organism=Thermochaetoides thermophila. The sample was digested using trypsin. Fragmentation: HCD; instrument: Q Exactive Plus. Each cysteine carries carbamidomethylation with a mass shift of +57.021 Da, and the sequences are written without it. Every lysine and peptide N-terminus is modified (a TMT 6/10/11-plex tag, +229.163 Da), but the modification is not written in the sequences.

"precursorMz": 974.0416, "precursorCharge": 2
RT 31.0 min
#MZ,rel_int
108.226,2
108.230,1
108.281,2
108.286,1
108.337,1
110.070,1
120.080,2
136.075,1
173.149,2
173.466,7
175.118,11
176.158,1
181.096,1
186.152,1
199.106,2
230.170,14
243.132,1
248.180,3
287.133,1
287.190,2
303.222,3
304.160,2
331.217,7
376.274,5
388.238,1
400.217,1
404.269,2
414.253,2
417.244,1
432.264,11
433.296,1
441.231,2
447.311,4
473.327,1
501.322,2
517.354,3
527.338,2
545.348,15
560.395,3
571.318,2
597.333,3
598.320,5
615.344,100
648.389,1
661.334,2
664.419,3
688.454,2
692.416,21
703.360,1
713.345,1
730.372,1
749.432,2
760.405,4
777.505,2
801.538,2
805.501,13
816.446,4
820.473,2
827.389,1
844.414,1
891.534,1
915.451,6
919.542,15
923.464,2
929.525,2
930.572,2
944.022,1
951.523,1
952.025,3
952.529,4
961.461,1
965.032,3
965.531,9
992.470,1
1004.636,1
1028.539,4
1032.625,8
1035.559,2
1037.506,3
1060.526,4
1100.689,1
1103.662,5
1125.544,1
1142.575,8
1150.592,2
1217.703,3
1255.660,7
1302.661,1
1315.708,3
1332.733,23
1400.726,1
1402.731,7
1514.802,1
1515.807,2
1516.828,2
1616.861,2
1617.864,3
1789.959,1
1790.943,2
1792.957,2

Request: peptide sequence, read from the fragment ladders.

Charge 2+ and m/z 974.0416 put the neutral mass of the precursor at 1946.069 Da.

The y ladder begins at 19.018 (water plus a proton) and is read from the C-terminus:
y1 175.118: +156.100 = R
y2 304.160: +129.042 = E
y3 417.244: +113.084 = L/I
y5 615.344: +198.100 = a mass that would fit P + T
y6 730.372: +115.028 = D
y7 844.414: +114.042 = N
y8 915.451: +71.037 = A
y9 1028.539: +113.088 = L/I
y10 1142.575: +114.036 = N
y11 1255.660: +113.085 = L/I
y12 1402.731: +147.071 = F
y13 1515.807: +113.076 = L/I
y14 1616.861: +101.054 = T
Delta (MH+ - last y): 330.21 = T with the terminal +229.16

The b ions, taken from the N-terminus, build up from a proton (1.007):
b1 331.217: +330.210 = T with the terminal +229.16
b2 432.264: +101.047 = T
b3 545.348: +113.084 = L/I
b4 692.416: +147.068 = F
b5 805.501: +113.085 = L/I
b6 919.542: +114.041 = N
b7 1032.625: +113.083 = L/I
b8 1103.662: +71.037 = A
b9 1217.703: +114.041 = N
b10 1332.733: +115.030 = D

Sequence with mass gaps: TTLFLNLAND[198.100]LER. Leu and Ile weigh the same, so both are written L.

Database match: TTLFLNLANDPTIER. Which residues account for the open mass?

- PT: calculated 198.100, observed 198.100
Peptide mass: 1946.068 Da (calculated).

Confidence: 0.99
Explained peaks: 120.080 F immonium, 175.118 y1, 181.096 PT-H2O internal, 199.106 PT internal, 230.170 whole tag, 243.132 IE internal, 287.133 y2-NH3, 303.222 a1, 304.160 y2, 331.217 b1, 400.217 y3-NH3, 404.269 a2, 414.253 b2-H2O, 417.244 y3, 432.264 b2, 441.231 PTIE internal, 517.354 a3, 527.338 b3-H2O, 545.348 b3, 597.333 y5-H2O, 598.320 y5-NH3, 615.344 y5, 664.419 a4, 692.416 b4, 713.345 y6-NH3, 730.372 y6, 777.505 a5, 805.501 b5, 827.389 y7-NH3, 844.414 y7, 915.451 y8, 919.542 b6, 965.032 precursor-H2O^2, 965.531 precursor-NH3^2, 1004.636 a7, 1028.539 y9, 1032.625 b7, 1103.662 b8, 1125.544 y10-NH3, 1142.575 y10, 1217.703 b9, 1255.660 y11, 1315.708 b10-NH3, 1332.733 b10, 1402.731 y12, 1515.807 y13, 1616.861 y14, 1617.864 y14+i